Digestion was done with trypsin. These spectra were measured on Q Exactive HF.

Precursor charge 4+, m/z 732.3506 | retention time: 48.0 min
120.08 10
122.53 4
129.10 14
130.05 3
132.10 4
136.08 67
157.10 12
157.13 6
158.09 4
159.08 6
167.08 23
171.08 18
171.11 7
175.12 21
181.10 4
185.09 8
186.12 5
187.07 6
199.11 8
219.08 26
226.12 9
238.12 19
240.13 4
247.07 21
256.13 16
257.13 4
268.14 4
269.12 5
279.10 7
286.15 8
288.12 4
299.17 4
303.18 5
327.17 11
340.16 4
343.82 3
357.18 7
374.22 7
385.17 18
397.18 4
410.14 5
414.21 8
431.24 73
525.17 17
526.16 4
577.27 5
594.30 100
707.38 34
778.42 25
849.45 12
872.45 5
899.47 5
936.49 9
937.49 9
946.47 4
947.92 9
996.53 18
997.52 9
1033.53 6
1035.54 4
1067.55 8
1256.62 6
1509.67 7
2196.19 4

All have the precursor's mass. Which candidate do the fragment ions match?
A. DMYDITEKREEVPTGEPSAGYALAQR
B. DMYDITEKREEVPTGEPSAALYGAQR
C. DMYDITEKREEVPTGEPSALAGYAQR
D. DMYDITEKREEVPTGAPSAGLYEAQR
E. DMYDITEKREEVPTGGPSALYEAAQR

B - DMYDITEKREEVPTGEPSAALYGAQR.

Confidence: secure, 99%
Peak annotations:
ion	m/z
y1	175.12
y2	303.18
y3	374.22
y4	431.24
y5	594.30
y6	707.38
y7	778.42
y8	849.45
y9	936.49
y10	1033.53
b2	247.07
b3	410.14
b4	525.17
b12	1509.67
y1-17	158.09
y2-17	286.15
y4-17	414.21
y5-17	577.27
a2	219.08
internal PS-28	157.10
internal TG	159.08
internal PS-18	167.08
internal PT-28	171.11
internal PT-18	181.10
internal PS	185.09
internal GE	187.07
internal PT	199.11
internal PTG-18	238.12
internal PTG	256.13
internal GAQ	257.13
internal YD	279.10
internal TGE	288.12
internal PSAA	327.17
internal PTGE	385.17
imm Y	136.08
y9 13C	937.49